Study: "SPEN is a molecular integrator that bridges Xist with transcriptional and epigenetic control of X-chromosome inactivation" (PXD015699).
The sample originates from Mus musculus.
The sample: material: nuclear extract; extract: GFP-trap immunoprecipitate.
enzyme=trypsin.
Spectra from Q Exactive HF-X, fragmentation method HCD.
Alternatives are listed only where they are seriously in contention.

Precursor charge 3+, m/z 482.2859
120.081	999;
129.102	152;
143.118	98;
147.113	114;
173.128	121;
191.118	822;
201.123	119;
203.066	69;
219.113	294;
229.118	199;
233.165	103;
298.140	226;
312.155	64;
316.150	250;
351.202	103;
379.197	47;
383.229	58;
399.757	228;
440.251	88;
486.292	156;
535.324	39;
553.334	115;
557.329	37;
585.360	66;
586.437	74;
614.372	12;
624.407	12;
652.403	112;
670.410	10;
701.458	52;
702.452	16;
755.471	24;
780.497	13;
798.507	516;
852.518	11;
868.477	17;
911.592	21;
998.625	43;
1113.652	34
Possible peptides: {"AFLDSLPDVKIVK": 0.99}
Modified residues: none
Formula: C68H113N15O19
Calculated mass: 1443.8337 Da
Precursor error: +1.5 ppm
Share of listed intensity explained: 85%
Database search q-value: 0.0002
Neutral mass: 1443.836 Da
Order not shown by the fragments: A1-F2, D8-V12
Annotation: immonium F at 120.081; y1-H2O at 129.102; y1 at 147.113; int. SL-CO at 173.128; a2 at 191.118; int. SL at 201.123; int. DS at 203.066; b2 at 219.113; int. LD at 229.118; int. LDS-H2O at 298.140; int. PDV at 312.155; int. LDS at 316.150; y7^2 at 399.757; int. PDVK at 440.251; int. PDVKI at 553.334; y10^2 at 557.329; int. PDVKIV at 652.403; y6 at 701.458; y7-H2O at 780.497; y7 at 798.507; y8 at 911.592; y9 at 998.625; y10 at 1113.652